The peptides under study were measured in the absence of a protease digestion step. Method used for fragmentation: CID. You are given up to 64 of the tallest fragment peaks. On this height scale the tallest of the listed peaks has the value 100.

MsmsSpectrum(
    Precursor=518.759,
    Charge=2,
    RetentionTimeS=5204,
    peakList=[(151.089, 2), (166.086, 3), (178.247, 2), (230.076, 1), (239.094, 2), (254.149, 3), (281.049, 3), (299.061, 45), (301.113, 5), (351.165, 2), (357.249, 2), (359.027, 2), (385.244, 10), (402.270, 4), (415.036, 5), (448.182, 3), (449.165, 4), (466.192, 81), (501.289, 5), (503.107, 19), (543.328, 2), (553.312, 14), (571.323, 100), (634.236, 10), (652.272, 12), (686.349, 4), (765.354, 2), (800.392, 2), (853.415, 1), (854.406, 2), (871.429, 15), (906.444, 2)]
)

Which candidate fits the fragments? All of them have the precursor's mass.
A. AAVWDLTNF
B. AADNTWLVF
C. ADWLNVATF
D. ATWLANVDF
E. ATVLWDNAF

E. Match counts for b and y ions: 2 for A, 2 for B, 2 for C, 2 for D and 10 for E.

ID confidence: high, 99%
Fragment matches:
- 166.086: y1
- 230.076: internal-DN
- 254.149: b3-H2O
- 301.113: internal-DNA
- 351.165: y3
- 357.249: a4
- 385.244: b4
- 448.182: y4-H2O
- 449.165: y4-NH3
- 466.192: y4
- 543.328: a5
- 553.312: b5-H2O
- 571.323: b5
- 652.272: y5
- 686.349: b6
- 765.354: y6
- 800.392: b7
- 853.415: b8-H2O
- 854.406: b8-NH3
- 871.429: b8